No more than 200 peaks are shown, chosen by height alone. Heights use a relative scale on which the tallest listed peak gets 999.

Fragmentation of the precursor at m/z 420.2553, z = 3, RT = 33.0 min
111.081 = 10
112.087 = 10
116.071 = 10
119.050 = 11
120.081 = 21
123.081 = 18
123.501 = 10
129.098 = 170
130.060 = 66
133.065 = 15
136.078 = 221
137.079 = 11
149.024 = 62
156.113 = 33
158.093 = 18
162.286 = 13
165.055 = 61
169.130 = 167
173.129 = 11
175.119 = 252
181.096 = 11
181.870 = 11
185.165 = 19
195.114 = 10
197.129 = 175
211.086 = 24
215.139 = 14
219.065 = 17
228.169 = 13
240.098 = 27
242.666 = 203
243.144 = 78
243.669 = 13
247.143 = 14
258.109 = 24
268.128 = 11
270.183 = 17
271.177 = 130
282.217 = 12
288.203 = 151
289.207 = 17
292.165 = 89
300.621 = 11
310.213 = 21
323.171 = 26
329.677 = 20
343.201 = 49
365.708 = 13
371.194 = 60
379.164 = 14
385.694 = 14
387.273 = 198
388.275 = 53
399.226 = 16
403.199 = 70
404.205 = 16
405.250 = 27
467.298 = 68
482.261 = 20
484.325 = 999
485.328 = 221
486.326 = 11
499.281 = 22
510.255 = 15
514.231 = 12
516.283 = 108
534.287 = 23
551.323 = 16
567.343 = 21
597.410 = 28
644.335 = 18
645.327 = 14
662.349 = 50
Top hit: YKIEQLPVIR 99%
Chemical formula: C59H99N15O15
Intensity explained: 72%
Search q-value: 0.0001
Organism: Pyrococcus furiosus
Measured neutral mass: 1257.744 Da
Annotated peaks:
112.087 → imm R-NH3
136.078 → imm Y
137.079 → imm Y iso1
158.093 → y1-NH3
175.119 → y1
197.129 → int. PV
240.098 → int. EQ-H2O
242.666 → y4++
258.109 → int. EQ
271.177 → y2-NH3
288.203 → y2
289.207 → y2 iso1
292.165 → b2
310.213 → int. LPV
323.171 → b5-NH3++
371.194 → int. IEQ
387.273 → y3
388.275 → y3 iso1
405.250 → b3
467.298 → y4-NH3
484.325 → y4
485.328 → y4 iso1
486.326 → y4 iso2
516.283 → b4-H2O
534.287 → b4
597.410 → y5
644.335 → b5-H2O
645.327 → b5-NH3
662.349 → b5

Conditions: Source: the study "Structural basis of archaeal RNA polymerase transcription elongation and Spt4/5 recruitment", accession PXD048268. The biological source of the sample is Pyrococcus furiosus. The proteins underwent trypsin digestion. The spectra were recorded on Q Exactive HF.